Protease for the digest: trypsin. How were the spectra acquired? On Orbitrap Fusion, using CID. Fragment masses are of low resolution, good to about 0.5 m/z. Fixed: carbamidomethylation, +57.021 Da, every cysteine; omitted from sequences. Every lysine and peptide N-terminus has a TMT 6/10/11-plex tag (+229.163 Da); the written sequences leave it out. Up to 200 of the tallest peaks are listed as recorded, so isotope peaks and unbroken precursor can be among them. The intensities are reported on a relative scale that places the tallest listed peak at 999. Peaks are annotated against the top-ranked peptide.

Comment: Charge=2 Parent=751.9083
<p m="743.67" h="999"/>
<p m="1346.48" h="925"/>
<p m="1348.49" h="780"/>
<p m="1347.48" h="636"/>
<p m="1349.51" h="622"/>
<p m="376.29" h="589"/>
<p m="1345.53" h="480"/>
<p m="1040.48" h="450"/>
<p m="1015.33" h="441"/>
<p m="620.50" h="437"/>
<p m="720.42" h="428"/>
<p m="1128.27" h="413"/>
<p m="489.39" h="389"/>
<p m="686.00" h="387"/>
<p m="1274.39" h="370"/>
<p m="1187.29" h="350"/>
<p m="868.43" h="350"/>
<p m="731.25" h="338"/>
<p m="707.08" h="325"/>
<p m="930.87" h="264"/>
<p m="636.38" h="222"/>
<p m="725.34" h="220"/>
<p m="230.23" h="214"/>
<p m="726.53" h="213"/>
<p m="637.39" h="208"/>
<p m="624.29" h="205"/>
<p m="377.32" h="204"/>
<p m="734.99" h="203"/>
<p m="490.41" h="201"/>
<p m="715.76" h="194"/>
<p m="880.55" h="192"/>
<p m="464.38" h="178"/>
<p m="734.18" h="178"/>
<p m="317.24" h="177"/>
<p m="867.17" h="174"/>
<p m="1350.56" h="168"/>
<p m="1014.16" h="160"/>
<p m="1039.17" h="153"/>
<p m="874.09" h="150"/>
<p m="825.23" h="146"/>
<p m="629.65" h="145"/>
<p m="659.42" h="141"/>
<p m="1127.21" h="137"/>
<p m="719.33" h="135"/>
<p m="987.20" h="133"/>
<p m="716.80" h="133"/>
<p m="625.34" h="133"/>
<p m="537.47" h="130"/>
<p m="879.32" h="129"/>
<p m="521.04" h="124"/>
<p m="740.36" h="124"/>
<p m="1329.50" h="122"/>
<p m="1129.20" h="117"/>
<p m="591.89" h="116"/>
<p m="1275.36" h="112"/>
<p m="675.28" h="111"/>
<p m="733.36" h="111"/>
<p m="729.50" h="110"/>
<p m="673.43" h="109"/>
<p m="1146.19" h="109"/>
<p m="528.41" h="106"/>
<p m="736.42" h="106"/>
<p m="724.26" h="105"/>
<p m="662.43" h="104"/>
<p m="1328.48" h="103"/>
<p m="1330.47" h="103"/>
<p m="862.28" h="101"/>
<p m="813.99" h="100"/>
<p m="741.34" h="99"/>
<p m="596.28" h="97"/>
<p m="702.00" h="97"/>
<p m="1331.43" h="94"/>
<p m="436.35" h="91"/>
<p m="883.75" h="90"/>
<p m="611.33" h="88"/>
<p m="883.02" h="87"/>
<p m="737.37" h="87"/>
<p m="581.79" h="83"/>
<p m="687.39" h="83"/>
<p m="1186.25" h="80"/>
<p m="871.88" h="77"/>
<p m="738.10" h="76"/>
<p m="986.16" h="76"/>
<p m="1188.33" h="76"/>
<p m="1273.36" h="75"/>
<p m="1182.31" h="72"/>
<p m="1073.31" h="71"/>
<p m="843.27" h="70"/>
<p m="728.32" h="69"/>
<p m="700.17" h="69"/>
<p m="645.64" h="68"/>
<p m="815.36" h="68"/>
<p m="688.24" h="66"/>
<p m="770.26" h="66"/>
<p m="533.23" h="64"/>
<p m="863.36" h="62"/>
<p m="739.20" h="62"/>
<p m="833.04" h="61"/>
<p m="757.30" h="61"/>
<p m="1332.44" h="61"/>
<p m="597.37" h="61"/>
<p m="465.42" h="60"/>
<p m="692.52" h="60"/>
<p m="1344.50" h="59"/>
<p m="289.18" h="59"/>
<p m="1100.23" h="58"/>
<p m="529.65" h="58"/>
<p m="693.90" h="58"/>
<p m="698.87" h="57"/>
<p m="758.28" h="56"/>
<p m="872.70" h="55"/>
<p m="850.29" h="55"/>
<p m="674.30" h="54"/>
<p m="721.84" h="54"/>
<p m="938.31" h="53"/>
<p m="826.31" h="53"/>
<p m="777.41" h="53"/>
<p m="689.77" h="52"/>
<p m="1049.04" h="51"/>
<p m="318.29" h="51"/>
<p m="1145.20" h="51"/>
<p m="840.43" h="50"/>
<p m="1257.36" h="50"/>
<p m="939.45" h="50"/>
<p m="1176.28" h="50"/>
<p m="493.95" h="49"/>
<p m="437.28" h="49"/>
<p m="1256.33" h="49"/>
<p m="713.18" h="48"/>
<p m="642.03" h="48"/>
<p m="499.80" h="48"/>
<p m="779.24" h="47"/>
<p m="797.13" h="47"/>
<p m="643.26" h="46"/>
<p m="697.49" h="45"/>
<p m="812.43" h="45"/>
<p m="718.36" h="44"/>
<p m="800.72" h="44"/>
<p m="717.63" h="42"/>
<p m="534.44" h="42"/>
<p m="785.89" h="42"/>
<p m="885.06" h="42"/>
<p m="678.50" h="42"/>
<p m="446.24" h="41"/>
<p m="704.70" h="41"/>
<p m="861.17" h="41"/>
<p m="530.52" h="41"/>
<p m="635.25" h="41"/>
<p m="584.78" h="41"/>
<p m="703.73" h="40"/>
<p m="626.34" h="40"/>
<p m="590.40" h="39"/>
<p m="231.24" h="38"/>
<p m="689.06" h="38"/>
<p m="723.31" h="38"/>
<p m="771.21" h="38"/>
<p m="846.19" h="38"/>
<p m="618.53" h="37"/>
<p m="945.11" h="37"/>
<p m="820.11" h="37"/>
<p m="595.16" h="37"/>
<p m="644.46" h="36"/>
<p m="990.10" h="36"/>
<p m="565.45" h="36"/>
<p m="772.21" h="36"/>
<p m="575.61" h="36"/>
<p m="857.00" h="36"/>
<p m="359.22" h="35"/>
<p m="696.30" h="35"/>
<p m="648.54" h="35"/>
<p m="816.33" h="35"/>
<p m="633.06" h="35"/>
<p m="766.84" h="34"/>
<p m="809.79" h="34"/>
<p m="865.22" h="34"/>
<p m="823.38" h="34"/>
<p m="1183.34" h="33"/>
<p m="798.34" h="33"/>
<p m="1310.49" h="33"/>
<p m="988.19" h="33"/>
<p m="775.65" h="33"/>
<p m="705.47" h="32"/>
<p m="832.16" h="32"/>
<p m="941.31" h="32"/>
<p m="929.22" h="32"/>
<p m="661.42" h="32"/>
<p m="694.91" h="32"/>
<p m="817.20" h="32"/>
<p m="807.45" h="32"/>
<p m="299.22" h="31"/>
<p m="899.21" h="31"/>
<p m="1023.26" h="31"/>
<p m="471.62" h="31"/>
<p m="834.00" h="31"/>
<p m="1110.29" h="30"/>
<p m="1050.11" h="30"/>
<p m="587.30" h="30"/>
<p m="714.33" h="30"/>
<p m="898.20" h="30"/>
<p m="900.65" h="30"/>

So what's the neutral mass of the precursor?
Result 1501.802 Da; calc: (m/z − 1.00728) × 2.

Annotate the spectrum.
mz,ion
376.29,y1 +K
489.39,y2 +L
636.38,y3 +F
317.24,b1 +S
464.38,b2 +F
624.29,b3 +C
446.24,b2-18
289.18,a1
436.35,a2
596.28,a3
377.32,y1 13C
465.42,b2 13C

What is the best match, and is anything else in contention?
{"SFCENFLK": "98%"}

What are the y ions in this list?
y1, y2 and y3.

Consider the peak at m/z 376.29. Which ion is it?
mz=376.29; ion=y1; description=the last residue (K), charge 1+